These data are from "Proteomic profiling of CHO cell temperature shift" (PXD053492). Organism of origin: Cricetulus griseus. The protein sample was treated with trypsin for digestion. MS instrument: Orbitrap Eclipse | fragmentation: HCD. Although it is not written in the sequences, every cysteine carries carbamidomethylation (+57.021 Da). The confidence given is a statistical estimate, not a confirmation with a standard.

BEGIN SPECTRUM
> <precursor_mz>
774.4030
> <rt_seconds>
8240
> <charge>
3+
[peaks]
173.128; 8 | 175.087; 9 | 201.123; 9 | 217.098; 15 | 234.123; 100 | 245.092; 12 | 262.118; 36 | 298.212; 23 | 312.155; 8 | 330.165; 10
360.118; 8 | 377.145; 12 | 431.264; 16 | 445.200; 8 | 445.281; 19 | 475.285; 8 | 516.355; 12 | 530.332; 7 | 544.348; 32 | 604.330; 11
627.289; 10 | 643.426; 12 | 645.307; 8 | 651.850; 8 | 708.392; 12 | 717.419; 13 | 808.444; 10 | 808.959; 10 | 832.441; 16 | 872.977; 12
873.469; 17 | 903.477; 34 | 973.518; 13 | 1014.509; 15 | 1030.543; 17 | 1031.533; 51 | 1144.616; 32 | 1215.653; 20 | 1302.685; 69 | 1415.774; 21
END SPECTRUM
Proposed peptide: NFDSLESLISAIQADIEEAKK, fairly confident, 90%
Chemical formula: C101H165N25O37 | Calculated monoisotopic mass: 2320.1798 Da | Precursor mass error: +3.2 ppm | Share of listed intensity explained: 72% | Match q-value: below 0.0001 | From protein: Riboflavin kinase (Rfk, A0A8C2LZT1) | Organism: Cricetulus griseus | Precursor neutral mass: 2320.187 Da | Residues whose order the peaks leave open: N1-F2, S4-L5, S7-L8, E18-K21
Ion assignments: 173.128 int. SL-CO, 201.123 int. SL, 234.123 a2, 245.092 b2-NH3, 262.118 b2, 312.155 int. SLE-H2O, 330.165 int. SLE, 360.118 b3-NH3, 377.145 b3, 475.285 y4, 604.330 y5, 651.850 y12 2+, 708.392 y13 2+, 717.419 y6, 808.444 y15 2+, 832.441 y7, 872.977 y16 2+, 903.477 y8, 1014.509 y9-NH3, 1030.543 y19 2+, 1031.533 y9, 1144.616 y10, 1215.653 y11, 1302.685 y12, 1415.774 y13